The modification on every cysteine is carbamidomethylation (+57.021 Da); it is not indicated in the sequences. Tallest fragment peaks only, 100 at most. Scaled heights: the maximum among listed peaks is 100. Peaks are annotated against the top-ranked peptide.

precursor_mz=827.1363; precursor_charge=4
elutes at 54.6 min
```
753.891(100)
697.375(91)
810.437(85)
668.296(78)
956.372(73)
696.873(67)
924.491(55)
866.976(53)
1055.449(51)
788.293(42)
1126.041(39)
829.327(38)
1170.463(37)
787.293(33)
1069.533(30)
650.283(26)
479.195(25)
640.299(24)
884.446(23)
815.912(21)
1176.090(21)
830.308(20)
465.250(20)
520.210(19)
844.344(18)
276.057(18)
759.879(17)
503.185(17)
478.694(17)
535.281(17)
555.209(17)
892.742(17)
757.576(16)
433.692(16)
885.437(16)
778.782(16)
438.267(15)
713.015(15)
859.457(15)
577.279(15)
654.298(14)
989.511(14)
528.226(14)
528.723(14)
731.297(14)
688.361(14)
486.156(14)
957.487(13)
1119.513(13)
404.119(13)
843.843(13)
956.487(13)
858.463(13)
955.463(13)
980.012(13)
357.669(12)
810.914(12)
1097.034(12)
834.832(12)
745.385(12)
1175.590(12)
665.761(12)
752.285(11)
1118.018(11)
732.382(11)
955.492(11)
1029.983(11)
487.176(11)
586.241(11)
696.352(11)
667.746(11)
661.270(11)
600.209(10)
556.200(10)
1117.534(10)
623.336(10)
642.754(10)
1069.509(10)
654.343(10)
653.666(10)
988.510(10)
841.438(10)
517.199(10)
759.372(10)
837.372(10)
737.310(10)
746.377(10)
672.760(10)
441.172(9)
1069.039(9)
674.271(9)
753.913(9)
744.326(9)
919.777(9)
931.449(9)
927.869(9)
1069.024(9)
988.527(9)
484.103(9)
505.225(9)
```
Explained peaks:
m/z 753.89: y13++
m/z 697.38: y12++ isotope
m/z 810.44: y14++
m/z 668.30: b6
m/z 956.37: b8
m/z 696.87: y12++
m/z 924.49: y16++
m/z 866.98: y15++
m/z 1055.45: b9
m/z 1126.04: y19++
m/z 1170.46: b10
m/z 787.29: b13++
m/z 650.28: b6-H2O
m/z 640.30: a6
m/z 884.45: y7
m/z 1176.09: y20++ isotope
m/z 844.34: b14++ isotope
m/z 503.19: internal-CQVD
m/z 478.69: b8++
m/z 555.21: b5
m/z 778.78: b13-NH3++
m/z 438.27: internal-LLNP
m/z 577.28: y4
m/z 528.23: b9++
m/z 528.72: b9++ isotope
m/z 688.36: y12-NH3++
m/z 957.49: y8 2nd isotope
m/z 1119.51: b19++
m/z 404.12: internal-DCQ
m/z 843.84: b14++
m/z 956.49: y8 isotope
m/z 858.46: y15-NH3++
m/z 980.01: y17-NH3++
m/z 357.67: y5++
m/z 834.83: b14-H2O++
m/z 745.39: y13-NH3++
m/z 1175.59: y20++
m/z 665.76: b11++
m/z 955.49: y8
m/z 1117.53: y19-NH3++
m/z 517.20: internal-ENLC
m/z 441.17: b4
m/z 988.53: y17++
Candidate: SHSENLCQVDCQDLLNPNLLAGIHCAK(+43.01)R
How sure: more likely than not
Observed mass: 3304.516 Da

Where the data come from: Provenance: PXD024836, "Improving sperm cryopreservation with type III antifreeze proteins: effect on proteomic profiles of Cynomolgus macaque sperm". Experimental condition: organism: Macaca fascicularis; material: sperm. Digest: trypsin. The instrument used was timsTOF Pro.